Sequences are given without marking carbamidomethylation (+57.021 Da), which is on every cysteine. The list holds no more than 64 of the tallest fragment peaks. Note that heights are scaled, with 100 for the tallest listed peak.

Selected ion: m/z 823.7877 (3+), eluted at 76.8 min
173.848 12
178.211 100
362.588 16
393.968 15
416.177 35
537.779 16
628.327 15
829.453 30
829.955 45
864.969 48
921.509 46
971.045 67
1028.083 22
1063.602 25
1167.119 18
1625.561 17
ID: DTQALVLAPTRELALQVAEAFGR
Match probability: 60%
Other possibilities: other 40%
Neutral mass: 2468.341 Da
Peak identities:
* 416.177 = b4
* 628.327 = b6
* 829.453 = y15²⁺
* 829.955 = y15²⁺ M+1
* 864.969 = y16²⁺
* 921.509 = y17²⁺
* 971.045 = y18²⁺

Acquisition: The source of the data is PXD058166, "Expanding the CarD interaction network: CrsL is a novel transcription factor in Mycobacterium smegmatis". The biological material was derived from Mycolicibacterium smegmatis. Recorded for this sample: material: cells; genotype: ApeB-FLAG; treatment: anhydrotetracycline induction; dose: 10 ng/mL anhydrotetracycline; time: stationary phase (24 h); medium: Middlebrook 7H9 with 0.2% glycerol and 0.05% Tween 80; extract: anti-FLAG immunoprecipitation eluate. Proteolytic enzyme: trypsin. Recorded with HCD fragmentation (instrument: Orbitrap Fusion Lumos).